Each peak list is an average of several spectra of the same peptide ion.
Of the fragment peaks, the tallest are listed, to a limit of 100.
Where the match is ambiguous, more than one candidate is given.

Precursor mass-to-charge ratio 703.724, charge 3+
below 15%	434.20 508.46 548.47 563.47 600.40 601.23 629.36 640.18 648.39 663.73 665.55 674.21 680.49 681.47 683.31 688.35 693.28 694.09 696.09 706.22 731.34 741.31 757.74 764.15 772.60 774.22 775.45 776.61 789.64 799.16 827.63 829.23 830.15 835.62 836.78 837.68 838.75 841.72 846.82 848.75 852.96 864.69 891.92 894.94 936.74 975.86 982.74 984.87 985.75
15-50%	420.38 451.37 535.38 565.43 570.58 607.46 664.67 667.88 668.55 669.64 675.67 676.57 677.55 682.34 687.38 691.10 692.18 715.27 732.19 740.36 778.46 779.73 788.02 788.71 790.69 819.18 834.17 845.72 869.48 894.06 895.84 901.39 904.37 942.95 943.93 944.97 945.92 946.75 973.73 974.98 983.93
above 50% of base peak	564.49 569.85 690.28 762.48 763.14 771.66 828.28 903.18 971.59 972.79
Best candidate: [+304.2054]-DDNGK[+304.2054]PVVLEC[+57.0215]VR
Estimated probability: 99%
Mods: an iTRAQ 8-plex tag on the N-terminus, an iTRAQ 8-plex tag on K5 and carbamidomethylation on C11; Bonds covered: 7 of 12; Species: Arabidopsis thaliana; Order not shown by the fragments: N3-G4, P6-V7, V8-L9, C11-R13
Matched peaks:
ion	m/z
y3	434.20
y6	775.45
y8	971.59
y11^2	788.02
y12^2	845.72
b1	420.38
b2	535.38
b4	706.22
b5^2	569.85
b7^2	667.88
b9^2	774.22
b10^2	838.75

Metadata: Taxon: Arabidopsis thaliana. Fragmentation type: CID. Fragments were measured at unit resolution, so match them within 0.5 m/z.